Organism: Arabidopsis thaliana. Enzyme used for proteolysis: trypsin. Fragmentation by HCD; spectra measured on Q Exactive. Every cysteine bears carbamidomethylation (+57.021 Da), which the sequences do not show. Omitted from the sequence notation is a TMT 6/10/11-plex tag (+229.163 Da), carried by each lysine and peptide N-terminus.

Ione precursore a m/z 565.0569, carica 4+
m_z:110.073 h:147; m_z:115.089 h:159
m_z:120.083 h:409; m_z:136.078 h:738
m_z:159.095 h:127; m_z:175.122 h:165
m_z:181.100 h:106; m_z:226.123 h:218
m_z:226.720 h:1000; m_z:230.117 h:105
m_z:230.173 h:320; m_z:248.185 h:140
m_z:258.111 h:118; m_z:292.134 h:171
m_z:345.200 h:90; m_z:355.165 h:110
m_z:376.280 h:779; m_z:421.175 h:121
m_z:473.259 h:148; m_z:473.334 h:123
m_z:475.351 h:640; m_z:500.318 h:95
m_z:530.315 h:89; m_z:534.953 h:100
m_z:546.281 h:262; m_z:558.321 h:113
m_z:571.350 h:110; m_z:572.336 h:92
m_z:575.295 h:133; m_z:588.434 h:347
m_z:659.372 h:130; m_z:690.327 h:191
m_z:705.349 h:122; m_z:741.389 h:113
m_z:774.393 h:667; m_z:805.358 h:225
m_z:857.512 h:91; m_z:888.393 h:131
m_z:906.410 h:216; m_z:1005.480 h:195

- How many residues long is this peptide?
  The peptide has 15 residues.

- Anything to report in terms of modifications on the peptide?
  Negative.

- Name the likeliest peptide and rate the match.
  DTEDDTVYQEMILVK
Est. probability: 99%

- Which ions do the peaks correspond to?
  136.078 -> imm(Y); 230.173 -> whole tag; 345.200 -> b1; 376.280 -> y1; 421.175 -> internal YQE; 475.351 -> y2; 575.295 -> b3; 588.434 -> y3; 690.327 -> b4; 805.358 -> b5; 888.393 -> b6-H2O; 906.410 -> b6; 1005.480 -> b7

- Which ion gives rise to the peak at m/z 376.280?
  The peak at m/z 376.280 belongs to y1, i.e. the last residue (K), charge 1+.